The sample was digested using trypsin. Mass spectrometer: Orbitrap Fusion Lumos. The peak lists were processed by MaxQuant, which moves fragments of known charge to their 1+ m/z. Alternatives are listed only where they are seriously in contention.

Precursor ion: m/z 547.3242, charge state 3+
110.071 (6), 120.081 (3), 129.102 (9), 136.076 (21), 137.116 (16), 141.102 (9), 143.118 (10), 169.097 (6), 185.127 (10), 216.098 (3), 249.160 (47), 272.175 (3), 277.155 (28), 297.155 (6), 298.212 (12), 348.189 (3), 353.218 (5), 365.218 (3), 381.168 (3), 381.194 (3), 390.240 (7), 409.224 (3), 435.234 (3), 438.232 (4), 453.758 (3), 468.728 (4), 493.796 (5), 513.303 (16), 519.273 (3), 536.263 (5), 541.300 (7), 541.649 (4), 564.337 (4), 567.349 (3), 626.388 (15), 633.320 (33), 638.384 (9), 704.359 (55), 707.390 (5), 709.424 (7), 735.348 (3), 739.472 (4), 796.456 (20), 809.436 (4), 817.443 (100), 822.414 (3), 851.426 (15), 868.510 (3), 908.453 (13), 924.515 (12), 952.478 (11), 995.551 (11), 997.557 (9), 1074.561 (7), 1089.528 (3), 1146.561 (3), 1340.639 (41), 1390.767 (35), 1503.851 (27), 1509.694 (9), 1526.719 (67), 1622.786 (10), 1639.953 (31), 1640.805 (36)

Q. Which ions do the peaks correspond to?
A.
* 185.127 = y(1)
* 298.212 = y(2)
* 513.303 = y(4)
* 626.388 = y(5)
* 739.472 = y(6)
* 868.510 = y(7)
* 997.557 = y(8)
* 1390.767 = y(12)
* 1503.851 = y(13)
* 564.337 = b(10) 2+
* 541.649 = precursor-NH3 3+
* 1639.953 = precursor

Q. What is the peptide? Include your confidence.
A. K[Label:13C(6)15N(2)]LAGEK[Label:13C(6)15N(2)]EELLSQIR[Label:13C(6)15N(4)] (confidence 99%)

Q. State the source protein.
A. Leucine-rich repeat flightless-interacting protein 2 (LRRFIP2, Q9Y608), residues 572 to 585.

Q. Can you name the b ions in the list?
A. b10.